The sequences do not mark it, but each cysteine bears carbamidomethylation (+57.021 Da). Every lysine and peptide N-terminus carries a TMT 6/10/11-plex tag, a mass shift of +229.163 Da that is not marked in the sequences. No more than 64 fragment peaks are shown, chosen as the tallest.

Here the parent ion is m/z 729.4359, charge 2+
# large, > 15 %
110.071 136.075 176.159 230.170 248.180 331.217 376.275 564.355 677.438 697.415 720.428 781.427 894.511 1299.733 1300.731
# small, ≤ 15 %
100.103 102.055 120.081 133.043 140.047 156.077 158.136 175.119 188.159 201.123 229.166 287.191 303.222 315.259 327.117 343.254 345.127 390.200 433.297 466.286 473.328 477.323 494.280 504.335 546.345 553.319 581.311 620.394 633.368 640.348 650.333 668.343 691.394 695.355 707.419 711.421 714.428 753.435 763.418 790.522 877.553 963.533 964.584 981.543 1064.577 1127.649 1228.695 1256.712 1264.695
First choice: TYSSLLSTK (prob. 99%)
Theoretical neutral mass: 1456.8543 Da | Cleavages seen: 8 of 8 | Protein: Uncharacterized protein (NEMVEDRAFT_v1g84158, A7RKA6) | Position in protein: 200-208 | Protein's organism: Nematostella vectensis
Marked peaks: 230.170 intact tag, 376.275 y1+, 564.355 y3+, 136.075 immonium Y, 331.217 b1+, 781.427 b5+, 894.511 b6+, 677.438 y4+, 720.428 prec-H2O++, 1127.649 y8+, 477.323 y2+, 964.584 y7+, 668.343 b4+, 494.280 b2+, 303.222 a1+, 581.311 b3+, 981.543 b7+, 877.553 y6+, 790.522 y5+, 763.418 b5-H2O+, 466.286 a2+, 753.435 a5+, 546.345 y3-H2O+, 1064.577 b8-H2O+, 650.333 b4-H2O+, 640.348 a4+, 201.123 internal SL, 553.319 a3+, 963.533 b7-H2O+

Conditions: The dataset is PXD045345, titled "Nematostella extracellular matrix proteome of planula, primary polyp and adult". organism=Nematostella vectensis. Sample conditions: material: decellularized mesoglea (extracellular matrix). The protein sample was treated with trypsin for digestion. The instrument in this experiment was Q Exactive.